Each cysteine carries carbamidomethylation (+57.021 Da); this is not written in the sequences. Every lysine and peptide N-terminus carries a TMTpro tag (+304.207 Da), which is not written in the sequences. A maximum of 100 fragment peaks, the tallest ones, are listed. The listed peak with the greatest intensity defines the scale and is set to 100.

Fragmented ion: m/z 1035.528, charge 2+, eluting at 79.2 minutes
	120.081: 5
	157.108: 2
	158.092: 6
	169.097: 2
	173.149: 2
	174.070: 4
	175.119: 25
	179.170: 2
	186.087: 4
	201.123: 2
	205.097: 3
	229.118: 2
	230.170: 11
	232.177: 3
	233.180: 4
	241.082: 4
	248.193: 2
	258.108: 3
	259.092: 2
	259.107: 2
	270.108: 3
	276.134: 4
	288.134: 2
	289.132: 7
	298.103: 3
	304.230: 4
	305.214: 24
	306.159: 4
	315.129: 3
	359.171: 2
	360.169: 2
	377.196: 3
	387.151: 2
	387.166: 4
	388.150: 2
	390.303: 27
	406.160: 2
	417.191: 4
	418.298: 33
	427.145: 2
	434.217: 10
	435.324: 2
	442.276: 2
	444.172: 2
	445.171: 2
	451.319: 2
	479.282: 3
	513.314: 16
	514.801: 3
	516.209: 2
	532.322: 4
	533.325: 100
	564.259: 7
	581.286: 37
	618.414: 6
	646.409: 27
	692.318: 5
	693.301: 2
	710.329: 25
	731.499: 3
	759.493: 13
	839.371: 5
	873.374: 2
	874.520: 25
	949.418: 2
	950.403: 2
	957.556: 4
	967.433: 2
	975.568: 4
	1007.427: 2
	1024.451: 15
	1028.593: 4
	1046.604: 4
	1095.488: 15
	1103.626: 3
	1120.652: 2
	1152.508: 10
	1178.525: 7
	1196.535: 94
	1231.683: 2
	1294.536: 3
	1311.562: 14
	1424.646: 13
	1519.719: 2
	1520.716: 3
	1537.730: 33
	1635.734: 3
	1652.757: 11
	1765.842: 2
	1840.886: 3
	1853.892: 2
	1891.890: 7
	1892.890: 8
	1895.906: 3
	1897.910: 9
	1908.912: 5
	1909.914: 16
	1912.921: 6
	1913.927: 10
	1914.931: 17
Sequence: LDILDTAGQEEFGAMR 0.99
Modifications: only the fixed ones
Molecular formula: C83[13C]7H145N21[15N]2O30S
Calculated mass: 2069.0424 Da
Bonds covered: 15 of 15
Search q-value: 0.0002
Residues the ladder does not order: none
Ions assigned:
* 533.325 = b2
* 1196.535 = y11
* 581.286 = y5
* 1537.730 = y14
* 418.298 = b1
* 390.303 = a1
* 646.409 = b3
* 874.520 = b5
* 175.119 = y1
* 710.329 = y6
* 305.214 = cleaved tag
* 1024.451 = y9
* 1095.488 = y10
* 1311.562 = y12
* 759.493 = b4
* 1424.646 = y13
* 1652.757 = y15
* 434.217 = y4
* 564.259 = y5-NH3
* 289.132 = y2-NH3
* 1178.525 = y11-H2O
* 618.414 = a3
* 158.092 = y1-NH3
* 839.371 = y7
* 692.318 = y6-H2O
* 120.081 = imm. F
* 957.556 = b6-H2O
* 276.134 = int FGA
* 1046.604 = b7
* 1028.593 = b7-H2O
* 186.087 = int GQ
* 241.082 = int EE-H2O
* 417.191 = y4-NH3
* 306.159 = y2
* 975.568 = b6
* 1635.734 = y15-NH3
* 1103.626 = b8
* 1294.536 = y12-NH3
* 315.129 = int GQE
* 731.499 = a4
* 205.097 = int FG
* 377.196 = y3
* 258.108 = int QE
* 1520.716 = y14-NH3
* 949.418 = y8-H2O
* 1519.719 = y14-H2O
* 259.092 = int EE
* 360.169 = y3-NH3
* 967.433 = y8
* 388.150 = int EEF-H2O
* 950.403 = y8-NH3
* 1007.427 = y9-NH3
* 1231.683 = b9
* 444.172 = int GQEE
* 387.151 = int QEE
* 229.118 = int DI
* 201.123 = int DI-CO
* 693.301 = y6-NH3
* 406.160 = int EEF
* 157.108 = y1-H2O

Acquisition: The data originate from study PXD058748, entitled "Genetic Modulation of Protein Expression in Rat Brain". Sample organism: Rattus norvegicus. Sample details: material: whole brain. Protein digestion was performed with trypsin. Instrument: Orbitrap Fusion (fragmentation by HCD).